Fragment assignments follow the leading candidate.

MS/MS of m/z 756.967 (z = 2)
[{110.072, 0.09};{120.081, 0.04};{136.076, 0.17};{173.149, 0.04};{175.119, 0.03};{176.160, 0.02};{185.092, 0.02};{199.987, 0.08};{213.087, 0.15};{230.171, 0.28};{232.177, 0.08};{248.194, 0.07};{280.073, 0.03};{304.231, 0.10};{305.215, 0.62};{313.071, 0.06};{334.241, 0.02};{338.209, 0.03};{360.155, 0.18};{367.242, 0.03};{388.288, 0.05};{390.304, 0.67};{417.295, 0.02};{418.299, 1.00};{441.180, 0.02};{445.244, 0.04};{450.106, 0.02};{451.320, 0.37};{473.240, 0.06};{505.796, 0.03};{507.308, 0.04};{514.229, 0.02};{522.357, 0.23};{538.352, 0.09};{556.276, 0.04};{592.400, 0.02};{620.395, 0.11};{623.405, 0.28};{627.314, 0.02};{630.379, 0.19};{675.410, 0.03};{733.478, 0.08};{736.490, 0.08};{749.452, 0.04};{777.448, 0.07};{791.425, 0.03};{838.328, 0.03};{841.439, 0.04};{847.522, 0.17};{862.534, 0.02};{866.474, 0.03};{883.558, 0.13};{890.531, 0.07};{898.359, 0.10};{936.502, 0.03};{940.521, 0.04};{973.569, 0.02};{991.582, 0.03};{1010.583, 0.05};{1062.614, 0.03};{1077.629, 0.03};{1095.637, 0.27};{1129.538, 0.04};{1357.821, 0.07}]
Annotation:
- 120.081: Imm-F
- 185.092: int(PD-CO)
- 213.087: int(PD)
- 305.215: whole tag
- 360.155: int(PDF)
- 390.304: a1
- 418.299: b1
- 451.320: y1
- 473.240: int(PDFL)
- 522.357: y2
- 623.405: y3
- 630.379: b3
- 736.490: y4
- 749.452: a4
- 777.448: b4
- 862.534: a5
- 883.558: y5
- 890.531: b5
- 973.569: b6-H2O
- 991.582: b6
- 1062.614: b7
- 1077.629: y7-H2O
- 1095.637: y7
Proposed sequence: (+304.21)-LPDFLTAK(+304.21), very strong, 99%
Mods: a TMTpro tag on the N-terminus and a TMTpro tag on K8
Calculated mass: 1511.9209 Da
Matched intensity: 66%
Backbone bonds with an ion: 6 of 7
Protein's organism: Homo sapiens
Residues the ladder does not order: P2-D3

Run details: The sample is from Homo sapiens. The sample: strain: HepaRG. Digested with trypsin.